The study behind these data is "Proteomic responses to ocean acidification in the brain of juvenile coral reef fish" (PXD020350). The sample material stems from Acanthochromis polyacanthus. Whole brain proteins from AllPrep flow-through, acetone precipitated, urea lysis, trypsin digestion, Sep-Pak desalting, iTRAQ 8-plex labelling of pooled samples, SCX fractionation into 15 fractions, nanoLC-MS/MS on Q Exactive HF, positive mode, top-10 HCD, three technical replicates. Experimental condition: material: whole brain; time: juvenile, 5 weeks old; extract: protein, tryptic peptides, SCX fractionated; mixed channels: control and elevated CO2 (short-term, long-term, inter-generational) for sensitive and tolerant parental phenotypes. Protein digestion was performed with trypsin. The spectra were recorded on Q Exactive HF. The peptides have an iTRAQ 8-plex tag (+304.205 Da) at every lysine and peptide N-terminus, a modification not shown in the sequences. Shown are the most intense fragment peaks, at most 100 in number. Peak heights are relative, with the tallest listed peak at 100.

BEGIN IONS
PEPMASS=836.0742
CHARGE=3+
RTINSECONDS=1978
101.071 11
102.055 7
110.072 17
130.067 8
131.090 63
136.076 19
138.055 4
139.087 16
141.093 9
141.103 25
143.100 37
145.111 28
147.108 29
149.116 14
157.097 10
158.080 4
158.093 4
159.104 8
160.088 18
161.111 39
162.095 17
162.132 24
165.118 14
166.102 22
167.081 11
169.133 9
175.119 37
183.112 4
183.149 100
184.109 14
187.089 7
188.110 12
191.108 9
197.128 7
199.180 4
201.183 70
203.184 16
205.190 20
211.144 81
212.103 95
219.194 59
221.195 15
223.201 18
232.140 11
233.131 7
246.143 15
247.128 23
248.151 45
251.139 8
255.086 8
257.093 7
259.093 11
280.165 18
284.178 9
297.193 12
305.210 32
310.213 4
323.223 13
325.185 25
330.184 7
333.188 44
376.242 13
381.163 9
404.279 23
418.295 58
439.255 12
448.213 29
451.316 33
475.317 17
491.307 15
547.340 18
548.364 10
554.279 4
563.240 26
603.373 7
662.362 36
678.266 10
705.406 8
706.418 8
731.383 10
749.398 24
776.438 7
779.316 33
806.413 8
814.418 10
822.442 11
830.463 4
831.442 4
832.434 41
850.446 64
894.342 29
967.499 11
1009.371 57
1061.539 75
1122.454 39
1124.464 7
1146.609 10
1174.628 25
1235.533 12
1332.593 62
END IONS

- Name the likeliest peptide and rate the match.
  IEDSTPNIPLIDDTDDDSAR
Est. probability: 99%
Other candidates: -

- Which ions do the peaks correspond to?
  1061.539: b7 | 850.446: b5 | 1332.593: y12 | 418.295: b1 | 1009.371: y9 | 333.188: y3 | 832.434: b5-18 | 1122.454: y10 | 175.119: y1 | 662.362: b3 | 779.316: y7 | 305.210: tag ion | 448.213: y4 | 894.342: y8 | 563.240: y5 | 1174.628: b8 | 325.185: int. PNI | 749.398: b4 | 547.340: b2 | 439.255: int. PLID | 1235.533: y11 | 678.266: y6 | 731.383: b4-18 | 102.055: imm E | 554.279: int. PLIDD | 158.093: y1-17

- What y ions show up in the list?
  y1, y3, y4, y5, y6, y7, y8, y9, y10, y11 and y12.

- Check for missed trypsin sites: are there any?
  Zero.